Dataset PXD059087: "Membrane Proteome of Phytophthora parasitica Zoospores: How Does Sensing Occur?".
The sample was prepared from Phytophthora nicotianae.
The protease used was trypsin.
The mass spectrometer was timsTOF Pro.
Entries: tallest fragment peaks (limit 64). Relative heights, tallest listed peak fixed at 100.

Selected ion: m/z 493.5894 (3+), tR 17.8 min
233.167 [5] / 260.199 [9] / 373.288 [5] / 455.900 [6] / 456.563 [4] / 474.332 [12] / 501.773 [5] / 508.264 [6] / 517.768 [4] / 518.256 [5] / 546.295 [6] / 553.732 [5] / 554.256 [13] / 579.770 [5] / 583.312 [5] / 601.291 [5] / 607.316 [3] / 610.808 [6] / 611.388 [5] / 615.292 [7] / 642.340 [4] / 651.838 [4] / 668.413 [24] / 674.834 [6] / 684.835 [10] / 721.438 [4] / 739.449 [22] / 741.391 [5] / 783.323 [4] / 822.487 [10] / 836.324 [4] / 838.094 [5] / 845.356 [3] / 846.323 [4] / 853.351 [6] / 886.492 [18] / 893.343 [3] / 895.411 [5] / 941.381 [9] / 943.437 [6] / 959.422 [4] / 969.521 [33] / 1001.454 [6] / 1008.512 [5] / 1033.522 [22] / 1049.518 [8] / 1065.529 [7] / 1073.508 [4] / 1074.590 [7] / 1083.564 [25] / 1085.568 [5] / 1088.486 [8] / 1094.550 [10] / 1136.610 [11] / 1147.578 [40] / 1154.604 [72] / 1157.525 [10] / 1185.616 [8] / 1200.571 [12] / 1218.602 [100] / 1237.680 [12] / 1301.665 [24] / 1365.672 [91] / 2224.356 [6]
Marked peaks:
* 233.167 = a2
* 260.199 = y2
* 373.288 = y3
* 474.332 = y4
* 508.264 = y9-18(2+)
* 601.291 = y11-17(2+)
* 611.388 = y5
* 668.413 = y6
* 674.834 = y12-17(2+)
* 721.438 = y7-18
* 739.449 = y7
* 822.487 = y8-64
* 886.492 = y8
* 969.521 = y9-64
* 1033.522 = y9
* 1083.564 = y10-64
* 1088.486 = b10-18
* 1147.578 = y10
* 1154.604 = y11-64
* 1218.602 = y11
* 1365.672 = y12
Interpretation: LFANM[Oxidation]M[Oxidation]AGHTLLK
Chance of being right: 0.99
Mods: oxidation on M5 and oxidation on M6 | Error: +2.9 ppm | Bonds covered: 11 of 12 | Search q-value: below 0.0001 | Protein match: ATP synthase subunit a (atp6, A0A222AK73) | Position in protein: 167-179 | Species: Phytophthora nicotianae | Observed mass: 1477.746 Da | Order taken from the database: L12-K13